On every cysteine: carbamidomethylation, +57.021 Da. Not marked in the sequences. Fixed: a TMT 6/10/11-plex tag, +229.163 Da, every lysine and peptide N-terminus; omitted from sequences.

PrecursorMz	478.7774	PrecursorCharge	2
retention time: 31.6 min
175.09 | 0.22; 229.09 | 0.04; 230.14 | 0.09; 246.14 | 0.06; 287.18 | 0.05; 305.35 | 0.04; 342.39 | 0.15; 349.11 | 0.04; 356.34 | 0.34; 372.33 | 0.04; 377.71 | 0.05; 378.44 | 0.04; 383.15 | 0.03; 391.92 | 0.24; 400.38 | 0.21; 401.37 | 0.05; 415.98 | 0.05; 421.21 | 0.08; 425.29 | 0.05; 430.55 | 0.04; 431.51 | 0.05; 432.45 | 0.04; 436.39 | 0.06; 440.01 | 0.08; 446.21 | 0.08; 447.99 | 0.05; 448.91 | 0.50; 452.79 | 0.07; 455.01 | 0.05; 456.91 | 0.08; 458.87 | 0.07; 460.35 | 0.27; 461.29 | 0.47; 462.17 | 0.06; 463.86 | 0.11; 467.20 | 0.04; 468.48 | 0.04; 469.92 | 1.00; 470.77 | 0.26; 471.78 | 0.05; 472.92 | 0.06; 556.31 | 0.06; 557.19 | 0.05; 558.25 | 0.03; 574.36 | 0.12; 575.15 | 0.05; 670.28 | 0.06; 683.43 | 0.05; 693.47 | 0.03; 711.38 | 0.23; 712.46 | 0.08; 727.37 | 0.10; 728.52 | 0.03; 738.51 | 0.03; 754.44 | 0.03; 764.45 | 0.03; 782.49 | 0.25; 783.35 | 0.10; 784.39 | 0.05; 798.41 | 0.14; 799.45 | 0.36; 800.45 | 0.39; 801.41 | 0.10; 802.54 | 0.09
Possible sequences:
* GLSSHAR [99%]
Mods: only the fixed ones | Monoisotopic mass: 955.5402 Da | Backbone bonds with an ion: 5 of 6 | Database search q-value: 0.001 | From protein: Protein Wiz (WIZ, O95785) | Organism: Homo sapiens | Order taken from the database: none
Interpreted peaks:
175.09 | 0.22 "y1"; 229.09 | 0.04 "y2-NH3"; 230.14 | 0.09 "unknown"; 246.14 | 0.06 "y2"; 287.18 | 0.05 "b1"; 305.35 | 0.04 "unknown"; 342.39 | 0.15 "unknown"; 349.11 | 0.04 "unknown"; 356.34 | 0.34 "b5++"; 372.33 | 0.04 "a2"; 377.71 | 0.05 "unknown"; 378.44 | 0.04 "unknown"; 383.15 | 0.03 "y3"; 391.92 | 0.24 "b6++"; 400.38 | 0.21 "b2"; 401.37 | 0.05 "b2 isotope"; 415.98 | 0.05 "unknown"; 421.21 | 0.08 "unknown"; 425.29 | 0.05 "unknown"; 430.55 | 0.04 "unknown"; 431.51 | 0.05 "unknown"; 432.45 | 0.04 "unknown"; 436.39 | 0.06 "unknown"; 440.01 | 0.08 "unknown"; 446.21 | 0.08 "unknown"; 447.99 | 0.05 "unknown"; 448.91 | 0.50 "unknown"; 452.79 | 0.07 "unknown"; 455.01 | 0.05 "unknown"; 456.91 | 0.08 "unknown"; 458.87 | 0.07 "unknown"; 460.35 | 0.27 "unknown"; 461.29 | 0.47 "unknown"; 462.17 | 0.06 "unknown"; 463.86 | 0.11 "unknown"; 467.20 | 0.04 "unknown"; 468.48 | 0.04 "unknown"; 469.92 | 1.00 "precursor-H2O++"; 470.77 | 0.26 "unknown"; 471.78 | 0.05 "unknown"; 472.92 | 0.06 "unknown"; 556.31 | 0.06 "b4-H2O"; 557.19 | 0.05 "unknown"; 558.25 | 0.03 "unknown"; 574.36 | 0.12 "b4"; 575.15 | 0.05 "unknown"; 670.28 | 0.06 "y6"; 683.43 | 0.05 "a5"; 693.47 | 0.03 "b5-H2O"; 711.38 | 0.23 "b5"; 712.46 | 0.08 "b5 isotope"; 727.37 | 0.10 "unknown"; 728.52 | 0.03 "unknown"; 738.51 | 0.03 "unknown"; 754.44 | 0.03 "a6"; 764.45 | 0.03 "b6-H2O"; 782.49 | 0.25 "b6"; 783.35 | 0.10 "b6 isotope"; 784.39 | 0.05 "unknown"; 798.41 | 0.14 "unknown"; 799.45 | 0.36 "unknown"; 800.45 | 0.39 "unknown"; 801.41 | 0.10 "unknown"; 802.54 | 0.09 "unknown"

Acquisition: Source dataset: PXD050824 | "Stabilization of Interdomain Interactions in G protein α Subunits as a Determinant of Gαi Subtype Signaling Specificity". Organism of origin: Homo sapiens. The digest was prepared with trypsin. Spectra from Orbitrap Fusion, fragmentation method CID. The fragment scans are low resolution (about ±0.5 m/z).